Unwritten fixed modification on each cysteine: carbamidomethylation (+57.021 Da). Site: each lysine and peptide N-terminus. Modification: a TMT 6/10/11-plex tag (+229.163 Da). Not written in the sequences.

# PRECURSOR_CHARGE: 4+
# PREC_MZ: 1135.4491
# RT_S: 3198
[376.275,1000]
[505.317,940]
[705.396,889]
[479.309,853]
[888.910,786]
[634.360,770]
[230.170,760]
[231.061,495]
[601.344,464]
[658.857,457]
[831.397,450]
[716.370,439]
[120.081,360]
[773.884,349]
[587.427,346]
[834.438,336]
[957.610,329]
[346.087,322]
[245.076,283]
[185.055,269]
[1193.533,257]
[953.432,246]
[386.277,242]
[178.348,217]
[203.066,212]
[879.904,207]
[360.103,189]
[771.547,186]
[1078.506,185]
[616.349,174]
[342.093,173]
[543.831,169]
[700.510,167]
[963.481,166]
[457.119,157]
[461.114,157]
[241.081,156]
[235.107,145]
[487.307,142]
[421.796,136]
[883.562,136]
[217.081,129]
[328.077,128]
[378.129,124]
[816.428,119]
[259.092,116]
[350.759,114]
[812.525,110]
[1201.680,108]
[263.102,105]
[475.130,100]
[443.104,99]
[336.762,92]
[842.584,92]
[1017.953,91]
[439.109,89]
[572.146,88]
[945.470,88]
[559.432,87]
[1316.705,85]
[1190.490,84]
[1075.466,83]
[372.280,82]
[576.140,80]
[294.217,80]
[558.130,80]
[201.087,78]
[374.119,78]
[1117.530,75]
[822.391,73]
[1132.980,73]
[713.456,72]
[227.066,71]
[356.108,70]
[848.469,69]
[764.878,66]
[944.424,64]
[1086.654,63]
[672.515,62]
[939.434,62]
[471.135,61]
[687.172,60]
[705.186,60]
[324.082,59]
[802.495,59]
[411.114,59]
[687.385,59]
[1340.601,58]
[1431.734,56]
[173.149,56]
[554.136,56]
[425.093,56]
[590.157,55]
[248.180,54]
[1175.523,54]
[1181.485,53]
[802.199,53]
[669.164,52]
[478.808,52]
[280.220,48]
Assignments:
376.275	y1
505.317	y2
634.360	y3
705.396	y4
834.438	y5
963.481	y6
1078.506	y7
1193.533	y8
1340.601	y9
587.427	b1
294.217	b1^2
700.510	b2
350.759	b2^2
771.547	b3
386.277	b3^2
842.584	b4
421.796	b4^2
957.610	b5
479.309	b5^2
1086.654	b6
543.831	b6^2
1201.680	b7
601.344	b7^2
1316.705	b8
658.857	b8^2
1431.734	b9
716.370	b9^2
773.884	b10^2
831.397	b11^2
888.910	b12^2
953.432	b13^2
1017.953	b14^2
1075.466	b15^2
1132.980	b16^2
1190.490	b17^2
487.307	y2-18
616.349	y3-18
687.385	y4-18
816.428	y5-18
945.470	y6-18
1175.523	y8-18
764.878	b10-18^2
822.391	b11-18^2
879.904	b12-18^2
944.424	b13-18^2
1181.485	b17-18^2
559.432	a1
672.515	a2
201.087	internal EA
203.066	internal DD-28
217.081	internal DE-28
227.066	internal DE-18
231.061	internal DD
235.107	internal DF-28
241.081	internal EE-18
245.076	internal DE
259.092	internal EE
263.102	internal DF
342.093	internal DED-18
346.087	internal DDD
356.108	internal DEE-18
360.103	internal DED
374.119	internal DEE
378.129	internal DDF
461.114	internal DDDD
475.130	internal DEDD
120.081	imm(F)
230.170	whole tag
Top hit: KLAADEDDDDDDEEDDDEDDDDDDFDDEEAEEK
Confidence in the match: confident
Molecular formula: C172[13C]12H267N38[15N]3O92 | Calculated mass: 4537.7788 Da | Share of listed intensity explained: 86% | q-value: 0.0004 | Protein match: Nucleophosmin (NPM1, P06748) | Location: 157-189 | Measured neutral mass: 4537.767 Da | Cleavage: one end was not made by the enzyme | Order not shown by the fragments: E18-D24

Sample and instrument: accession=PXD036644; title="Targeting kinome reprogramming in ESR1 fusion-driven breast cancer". Species listed for the study: Homo sapiens and Mus musculus. Experimental condition: material: patient-derived xenograft tumor; clinical group: ER-positive breast cancer; fraction: 04. The proteins were cleaved with trypsin. Fragmentation by HCD; spectra measured on LTQ Orbitrap.